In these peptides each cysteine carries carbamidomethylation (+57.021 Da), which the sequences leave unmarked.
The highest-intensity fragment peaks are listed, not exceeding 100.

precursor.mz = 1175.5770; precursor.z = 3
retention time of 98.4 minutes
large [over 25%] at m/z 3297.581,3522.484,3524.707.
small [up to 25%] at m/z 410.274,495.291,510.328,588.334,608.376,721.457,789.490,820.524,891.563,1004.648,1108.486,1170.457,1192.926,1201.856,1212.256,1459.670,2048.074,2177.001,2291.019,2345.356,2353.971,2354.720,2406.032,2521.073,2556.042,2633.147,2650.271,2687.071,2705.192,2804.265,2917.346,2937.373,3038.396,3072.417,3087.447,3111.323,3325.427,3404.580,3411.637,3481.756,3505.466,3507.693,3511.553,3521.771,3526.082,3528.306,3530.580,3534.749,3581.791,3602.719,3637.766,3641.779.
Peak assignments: y22 2291.019 | y23 +D 2406.032 | y24 +D 2521.073 | y26 +AL 2705.192 | y27 +V 2804.265 | y28 +L 2917.346 | y30 +GL 3087.447 | y32 +PL 3297.581 | y33 +N 3411.637 | b5 495.291 | b6 +L 608.376 | b7 +L 721.457 | b8 +V 820.524 | b9 +A 891.563 | b10 +L 1004.648 | b21 2048.074 | b26 2650.271 | y21-H2O²⁺ 1108.486 | precursor 3524.707
Putative IDs:
1. LNPLGLLVALDDGGSAHGSLFWDDGEGIDTVENK, probability 90%
Modified residues: none; Chemical formula: C155H238N40O54; Error: -0.4 ppm; Share of listed intensity explained: 53%; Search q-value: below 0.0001; Measured neutral mass: 3523.709 Da

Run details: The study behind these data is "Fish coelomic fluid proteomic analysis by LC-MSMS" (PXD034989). Proteins were digested with trypsin. The measurements were made on timsTOF Pro.